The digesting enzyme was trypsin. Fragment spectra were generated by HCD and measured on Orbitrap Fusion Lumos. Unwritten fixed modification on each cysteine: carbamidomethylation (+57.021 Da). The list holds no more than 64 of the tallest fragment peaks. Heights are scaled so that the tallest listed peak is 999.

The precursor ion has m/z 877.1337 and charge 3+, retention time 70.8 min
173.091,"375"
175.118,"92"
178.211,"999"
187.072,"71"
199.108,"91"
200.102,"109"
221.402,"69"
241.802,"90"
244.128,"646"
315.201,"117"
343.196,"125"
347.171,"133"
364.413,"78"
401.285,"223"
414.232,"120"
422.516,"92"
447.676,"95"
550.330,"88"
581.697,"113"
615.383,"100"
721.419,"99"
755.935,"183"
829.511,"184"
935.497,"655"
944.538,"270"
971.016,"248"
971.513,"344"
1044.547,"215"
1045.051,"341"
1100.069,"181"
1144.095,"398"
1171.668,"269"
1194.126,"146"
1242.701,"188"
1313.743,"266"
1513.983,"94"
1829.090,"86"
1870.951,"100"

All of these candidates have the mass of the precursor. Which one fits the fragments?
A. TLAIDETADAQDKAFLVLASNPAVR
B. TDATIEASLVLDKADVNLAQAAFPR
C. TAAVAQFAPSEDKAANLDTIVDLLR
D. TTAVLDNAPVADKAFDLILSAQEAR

TAAVAQFAPSEDKAANLDTIVDLLR, labeled C.

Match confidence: very strong
Labelled peaks:
y1: 175.12
y3: 401.29
y5: 615.38
y7: 829.51
y8: 944.54
y10: 1171.67
y11: 1242.70
y12: 1313.74
y13++: 721.42
y17++: 935.50
y18++: 971.02
y19++: 1044.55
y21++: 1144.10
b2: 173.09
b3: 244.13
b4: 343.20
b5: 414.23
y20-NH3++: 1100.07
a4: 315.20
internal AQ: 200.10
internal AQF: 347.17
y18++ isotope: 971.51
y19++ isotope: 1045.05